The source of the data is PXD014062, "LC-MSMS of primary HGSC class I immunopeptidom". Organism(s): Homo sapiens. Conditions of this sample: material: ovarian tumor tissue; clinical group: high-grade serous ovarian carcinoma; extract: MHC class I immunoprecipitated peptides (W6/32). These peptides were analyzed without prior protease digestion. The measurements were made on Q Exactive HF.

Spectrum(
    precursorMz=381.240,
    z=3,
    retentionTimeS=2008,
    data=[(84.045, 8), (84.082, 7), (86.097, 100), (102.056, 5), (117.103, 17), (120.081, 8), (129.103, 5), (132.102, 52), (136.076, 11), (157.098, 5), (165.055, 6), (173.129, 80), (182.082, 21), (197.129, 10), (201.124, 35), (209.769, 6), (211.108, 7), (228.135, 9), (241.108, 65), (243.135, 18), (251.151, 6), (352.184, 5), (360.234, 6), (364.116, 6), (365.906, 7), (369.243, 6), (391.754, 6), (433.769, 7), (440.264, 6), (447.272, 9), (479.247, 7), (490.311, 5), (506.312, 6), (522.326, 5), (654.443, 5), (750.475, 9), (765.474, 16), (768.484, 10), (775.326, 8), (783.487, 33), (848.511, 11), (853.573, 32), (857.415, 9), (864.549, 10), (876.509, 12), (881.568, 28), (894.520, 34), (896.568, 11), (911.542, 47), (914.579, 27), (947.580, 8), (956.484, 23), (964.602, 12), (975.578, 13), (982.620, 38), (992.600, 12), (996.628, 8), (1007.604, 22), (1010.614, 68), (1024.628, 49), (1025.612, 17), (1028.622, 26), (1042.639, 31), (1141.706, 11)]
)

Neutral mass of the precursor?
Using (m/z − 1.00728) × 3, the mass is 1140.698 Da.

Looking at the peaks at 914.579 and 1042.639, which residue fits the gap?
The step is 128.060; glutamine (Q) has residue mass 128.059 and matches it.

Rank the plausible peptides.
- VQKRKQLEL: 99%

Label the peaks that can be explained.
mz,ion
84.045,imm E-H2O
84.082,imm K-NH3
86.097,imm L/I
102.056,imm E
132.102,y1+
211.108,b2-NH3+
228.135,b2+
243.135,y2-H2O+
750.475,b6-H2O+
768.484,b6+
853.573,a7+
864.549,b7-NH3+
881.568,b7+
896.568,y7-H2O+
914.579,y7+
982.620,a8+
992.600,b8-H2O+
1010.614,b8+
1024.628,y8-H2O+
1025.612,y8-NH3+
1042.639,y8+
1141.706,prec+

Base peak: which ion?
At m/z 86.097: imm L/I, corresponding to the immonium ion of leucine or isoleucine.